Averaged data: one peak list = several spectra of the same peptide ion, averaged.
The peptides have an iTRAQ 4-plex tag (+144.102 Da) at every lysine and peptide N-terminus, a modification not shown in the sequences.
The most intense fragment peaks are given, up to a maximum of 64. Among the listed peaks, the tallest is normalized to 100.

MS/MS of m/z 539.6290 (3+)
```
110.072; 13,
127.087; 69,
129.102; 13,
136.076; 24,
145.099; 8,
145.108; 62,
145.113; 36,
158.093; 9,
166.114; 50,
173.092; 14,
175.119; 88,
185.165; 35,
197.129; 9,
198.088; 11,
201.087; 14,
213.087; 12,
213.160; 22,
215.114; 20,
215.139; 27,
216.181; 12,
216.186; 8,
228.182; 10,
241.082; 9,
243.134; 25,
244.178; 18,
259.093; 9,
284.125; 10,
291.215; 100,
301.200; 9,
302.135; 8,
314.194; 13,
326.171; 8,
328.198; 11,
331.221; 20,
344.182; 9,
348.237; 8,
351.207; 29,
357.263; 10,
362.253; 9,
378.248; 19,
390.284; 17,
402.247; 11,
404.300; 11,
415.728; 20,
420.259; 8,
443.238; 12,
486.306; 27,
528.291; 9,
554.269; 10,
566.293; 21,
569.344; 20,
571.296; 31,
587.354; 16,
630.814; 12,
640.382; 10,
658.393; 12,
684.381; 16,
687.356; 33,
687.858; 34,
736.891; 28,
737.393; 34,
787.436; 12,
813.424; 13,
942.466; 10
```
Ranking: {"VLETAEEIQERR": "99%"}
Elemental formula: C65[13C]3H117N20[15N]O24; Calculated monoisotopic mass: 1615.8651 Da; Explained intensity: 49%
Fragment ions: 145.108 (tag ion) | 158.093 (y1-NH3) | 166.114 (y2++) | 175.119 (y1) | 216.181 (a1) | 244.178 (b1) | 284.125 (internal-ETA-H2O) | 302.135 (internal-ETA) | 314.194 (y2-NH3) | 326.171 (internal-LET-H2O) | 331.221 (y2) | 344.182 (internal-LET) | 351.207 (y5++) | 357.263 (b2) | 415.728 (y6++) | 443.238 (y3-NH3) | 486.306 (b3) | 566.293 (y9++) | 569.344 (b4-H2O) | 571.296 (y4-NH3) | 587.354 (b4) | 630.814 (y10++) | 640.382 (b5-H2O) | 658.393 (b5) | 684.381 (y5-NH3) | 687.356 (y11++) | 687.858 (y11++ isotope) | 787.436 (b6) | 813.424 (y6-NH3) | 942.466 (y7-NH3)

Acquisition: The sample was sourced from Plasmodium falciparum. MS/MS fragmentation: HCD.